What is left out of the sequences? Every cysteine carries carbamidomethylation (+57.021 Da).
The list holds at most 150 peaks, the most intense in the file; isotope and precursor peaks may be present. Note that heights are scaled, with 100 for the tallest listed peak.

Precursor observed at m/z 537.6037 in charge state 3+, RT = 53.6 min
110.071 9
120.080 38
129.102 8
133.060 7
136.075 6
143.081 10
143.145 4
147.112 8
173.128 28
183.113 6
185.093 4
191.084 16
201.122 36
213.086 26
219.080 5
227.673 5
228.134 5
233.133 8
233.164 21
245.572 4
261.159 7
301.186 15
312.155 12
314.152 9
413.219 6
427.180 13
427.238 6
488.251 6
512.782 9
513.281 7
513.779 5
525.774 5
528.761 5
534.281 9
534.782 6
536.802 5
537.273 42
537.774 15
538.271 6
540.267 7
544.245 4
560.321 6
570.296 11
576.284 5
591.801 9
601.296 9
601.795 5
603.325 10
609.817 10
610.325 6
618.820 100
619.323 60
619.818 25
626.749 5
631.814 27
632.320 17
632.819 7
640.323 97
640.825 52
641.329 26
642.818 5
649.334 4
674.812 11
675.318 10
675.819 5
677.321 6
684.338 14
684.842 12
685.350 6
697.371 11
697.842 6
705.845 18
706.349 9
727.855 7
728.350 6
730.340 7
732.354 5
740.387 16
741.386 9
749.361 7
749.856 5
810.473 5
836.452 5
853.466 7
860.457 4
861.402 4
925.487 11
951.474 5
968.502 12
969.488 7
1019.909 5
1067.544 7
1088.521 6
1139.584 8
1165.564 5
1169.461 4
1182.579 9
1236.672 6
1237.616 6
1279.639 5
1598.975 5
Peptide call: ISMPDVDLHMK[Carbamyl]GPK
Confidence: 85%
Alternatives: other [15%]
Monoisotopic mass: 1609.7956 Da
Precursor error: -3.9 ppm
Share of listed intensity explained: 49%
Bond coverage: 11 of 13
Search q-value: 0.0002
Species: Homo sapiens
Residues whose order the peaks leave open: M10-K11, G12-P13
Fragment matches:
m/z 640.323: y11(2+)
m/z 640.825: y11(2+) isotope
m/z 201.122: b2
m/z 173.128: a2
m/z 631.814: y11-17(2+)
m/z 641.329: y11(2+) 2nd isotope
m/z 213.086: int(PD)
m/z 705.845: y12(2+)
m/z 632.320: y11-17(2+) isotope
m/z 191.084: int(SM-28)
m/z 740.387: y6
m/z 301.186: y3
m/z 427.180: int(PDVD)
m/z 968.502: y8
m/z 312.155: int(PDV)
m/z 603.325: y5
m/z 534.281: y9(2+)
m/z 314.152: b3-18
m/z 591.801: y10(2+)
m/z 110.071: imm(H)
m/z 706.349: y12(2+) isotope
m/z 1182.579: y10
m/z 741.386: y6 isotope
m/z 147.112: y1
m/z 129.102: y1-18
m/z 632.819: y11-17(2+) 2nd isotope
m/z 749.361: y13(2+)
m/z 1067.544: y9
m/z 540.267: int(PDVDL)
m/z 853.466: y7
m/z 677.321: int(PDVDLH)
m/z 183.113: b2-18
m/z 534.782: y9(2+) isotope
m/z 427.238: y7(2+)
m/z 951.474: y8-17
m/z 219.080: int(SM)
m/z 836.452: y7-17
m/z 749.856: y13(2+) isotope
m/z 525.774: y9-17(2+)
m/z 1165.564: y10-17
m/z 228.134: y4-17(2+)
m/z 1279.639: y11
m/z 544.245: b5
m/z 185.093: int(PD-28)

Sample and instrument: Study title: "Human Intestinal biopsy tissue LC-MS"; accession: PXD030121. The origin of the sample is Homo sapiens. Experimental condition: material: colon biopsy tissue; clinical group: severe ulcerative colitis; treatment: none (no infliximab history). For digestion, trypsin was used. MS instrument: Orbitrap Exploris 480 | fragmentation: HCD.